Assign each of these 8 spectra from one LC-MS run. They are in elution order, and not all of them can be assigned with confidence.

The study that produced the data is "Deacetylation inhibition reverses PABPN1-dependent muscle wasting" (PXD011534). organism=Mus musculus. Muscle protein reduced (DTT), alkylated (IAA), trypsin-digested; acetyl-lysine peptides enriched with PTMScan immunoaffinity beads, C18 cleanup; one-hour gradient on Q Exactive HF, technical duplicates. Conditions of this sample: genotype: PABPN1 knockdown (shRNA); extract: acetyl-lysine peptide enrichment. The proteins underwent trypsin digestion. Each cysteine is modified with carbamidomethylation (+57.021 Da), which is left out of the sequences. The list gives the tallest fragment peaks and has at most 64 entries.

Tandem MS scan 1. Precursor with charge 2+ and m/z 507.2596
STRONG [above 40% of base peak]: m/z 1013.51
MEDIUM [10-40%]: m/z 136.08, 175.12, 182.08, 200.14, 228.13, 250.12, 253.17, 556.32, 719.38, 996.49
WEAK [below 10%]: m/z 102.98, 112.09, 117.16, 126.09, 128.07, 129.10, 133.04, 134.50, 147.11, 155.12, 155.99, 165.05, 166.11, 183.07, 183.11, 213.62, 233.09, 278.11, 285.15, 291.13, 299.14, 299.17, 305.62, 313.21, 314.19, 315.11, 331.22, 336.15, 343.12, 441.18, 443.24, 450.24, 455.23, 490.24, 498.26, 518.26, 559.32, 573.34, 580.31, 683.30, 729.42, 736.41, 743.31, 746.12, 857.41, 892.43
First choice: NYYLERR, 85%
PTMs: none; Share of listed intensity explained: 57%; Backbone bonds with an ion: 5 of 6; Stretches of unproven order: L4-E5
Fragment matches:
y1	175.12
y2	331.22
y4	573.34
y5	736.41
y6^2	450.24
b2	278.11
b3	441.18
b5	683.30
y2-18	313.21
y2-17	314.19
y3-17	443.24
y4-17	556.32
y5-17	719.38
a2	250.12
parent-18^2	498.26
parent	1013.51
imm R-17	112.09
imm Y	136.08

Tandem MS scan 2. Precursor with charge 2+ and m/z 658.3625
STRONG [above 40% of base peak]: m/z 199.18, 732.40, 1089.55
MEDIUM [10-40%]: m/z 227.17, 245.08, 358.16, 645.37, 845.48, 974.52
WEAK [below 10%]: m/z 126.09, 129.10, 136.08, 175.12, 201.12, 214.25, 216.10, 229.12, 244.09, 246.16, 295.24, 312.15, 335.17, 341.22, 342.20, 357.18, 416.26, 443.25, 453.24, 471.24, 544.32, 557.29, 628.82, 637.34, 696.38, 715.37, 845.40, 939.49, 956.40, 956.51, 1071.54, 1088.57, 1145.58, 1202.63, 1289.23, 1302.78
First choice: LLDQRDRIMR, 30%
Fragment matches:
y1	175.12
y7	974.52
y8	1089.55
y9	1202.63
b2	227.17
b3	342.20
y7-18	956.51
y8-18	1071.54
b4-17	453.24
a2	199.18
int(LD-28)	201.12
int(DQ-28)	216.10
int(LD)	229.12
int(DQ)	244.09
int(LDQ)	357.18

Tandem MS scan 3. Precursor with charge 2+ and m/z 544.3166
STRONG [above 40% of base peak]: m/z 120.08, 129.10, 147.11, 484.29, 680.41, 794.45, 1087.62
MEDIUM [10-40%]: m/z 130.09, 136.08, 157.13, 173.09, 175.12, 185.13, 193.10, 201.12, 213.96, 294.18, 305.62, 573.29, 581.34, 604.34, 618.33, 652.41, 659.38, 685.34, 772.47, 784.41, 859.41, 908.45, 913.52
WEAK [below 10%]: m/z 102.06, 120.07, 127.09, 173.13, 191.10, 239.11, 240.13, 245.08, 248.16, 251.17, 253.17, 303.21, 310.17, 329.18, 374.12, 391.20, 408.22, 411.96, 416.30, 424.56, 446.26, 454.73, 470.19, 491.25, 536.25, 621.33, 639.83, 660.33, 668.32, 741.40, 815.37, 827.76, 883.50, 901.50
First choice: LRVDPVNFK, 85%
PTMs: none; Share of listed intensity explained: 51%; Backbone bonds with an ion: 5 of 8; Stretches of unproven order: L1-D4
Fragment matches:
y1	147.11
y2	294.18
y3	408.22
y5	604.34
b4	484.29
b5	581.34
b6	680.41
b7	794.45
y1-18	129.10
y1-17	130.09
y3-17	391.20
b2-17	253.17
a6	652.41
parent	1087.62
imm F	120.08

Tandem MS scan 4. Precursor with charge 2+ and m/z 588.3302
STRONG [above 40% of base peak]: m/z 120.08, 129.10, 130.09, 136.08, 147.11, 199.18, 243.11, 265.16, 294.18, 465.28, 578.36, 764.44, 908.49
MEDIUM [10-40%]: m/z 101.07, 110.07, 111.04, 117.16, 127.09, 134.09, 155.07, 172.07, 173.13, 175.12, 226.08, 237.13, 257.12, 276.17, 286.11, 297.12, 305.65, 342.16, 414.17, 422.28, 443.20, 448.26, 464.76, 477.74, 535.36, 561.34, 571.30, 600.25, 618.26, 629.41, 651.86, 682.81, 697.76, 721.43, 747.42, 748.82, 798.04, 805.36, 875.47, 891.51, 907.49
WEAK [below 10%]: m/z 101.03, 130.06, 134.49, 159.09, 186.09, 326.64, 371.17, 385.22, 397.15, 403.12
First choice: unidentified

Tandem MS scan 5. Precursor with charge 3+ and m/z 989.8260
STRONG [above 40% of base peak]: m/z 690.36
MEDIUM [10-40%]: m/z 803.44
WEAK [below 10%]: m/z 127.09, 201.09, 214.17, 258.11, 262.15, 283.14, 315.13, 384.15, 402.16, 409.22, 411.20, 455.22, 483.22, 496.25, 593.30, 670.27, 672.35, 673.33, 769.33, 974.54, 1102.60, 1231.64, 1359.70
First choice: none found

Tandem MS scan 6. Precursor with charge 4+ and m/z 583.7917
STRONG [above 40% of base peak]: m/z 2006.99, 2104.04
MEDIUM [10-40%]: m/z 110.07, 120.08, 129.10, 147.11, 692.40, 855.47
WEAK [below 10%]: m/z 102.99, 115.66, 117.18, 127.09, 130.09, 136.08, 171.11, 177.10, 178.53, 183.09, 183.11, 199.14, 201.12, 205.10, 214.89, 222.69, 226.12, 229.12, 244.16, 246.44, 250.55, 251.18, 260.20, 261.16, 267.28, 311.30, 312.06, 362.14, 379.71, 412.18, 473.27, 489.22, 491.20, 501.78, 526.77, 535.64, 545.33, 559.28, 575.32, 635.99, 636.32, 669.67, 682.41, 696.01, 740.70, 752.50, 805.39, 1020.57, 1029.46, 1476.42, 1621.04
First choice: LDPTGRFEK(+42.01)EMIDRIPCGR, 60%
Fragment matches:
y4	489.22
y6^2	379.71
y9^2	559.28
y15^3	635.99
y16	2006.99
y16^3	669.67
y17	2104.04
y17^4	526.77
b2	229.12
a2	201.12
imm F	120.08

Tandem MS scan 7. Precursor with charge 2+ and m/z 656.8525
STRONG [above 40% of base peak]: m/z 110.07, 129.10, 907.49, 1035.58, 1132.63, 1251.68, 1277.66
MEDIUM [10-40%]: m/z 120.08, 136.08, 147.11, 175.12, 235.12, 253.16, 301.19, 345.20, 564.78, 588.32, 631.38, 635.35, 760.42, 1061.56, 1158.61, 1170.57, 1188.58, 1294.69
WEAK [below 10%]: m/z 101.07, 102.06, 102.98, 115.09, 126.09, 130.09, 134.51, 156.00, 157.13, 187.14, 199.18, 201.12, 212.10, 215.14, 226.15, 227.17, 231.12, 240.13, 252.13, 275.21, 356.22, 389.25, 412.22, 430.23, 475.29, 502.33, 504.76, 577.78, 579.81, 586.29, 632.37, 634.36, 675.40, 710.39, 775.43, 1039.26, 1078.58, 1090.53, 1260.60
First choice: not identified

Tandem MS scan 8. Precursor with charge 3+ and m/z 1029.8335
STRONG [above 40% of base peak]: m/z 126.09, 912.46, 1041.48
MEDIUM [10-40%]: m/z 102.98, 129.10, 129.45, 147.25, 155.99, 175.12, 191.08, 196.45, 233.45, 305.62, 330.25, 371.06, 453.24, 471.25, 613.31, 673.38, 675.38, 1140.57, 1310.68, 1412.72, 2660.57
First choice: ENKVPCLECNYK(+42.01)VTGLVEGLEYQFR, 90%
PTMs: acetylation on K12; Share of listed intensity explained: 45%; Backbone bonds with an ion: 6 of 24; Stretches of unproven order: E1-V4, P5-T14, G15-L16, V17-E18, G19-E21, Y22-F24
Fragment matches:
y1	175.12
y4	613.31
y7	912.46
y9	1140.57
y11	1310.68
b4	471.25
b4-18	453.24
imm K(ac)-17	126.09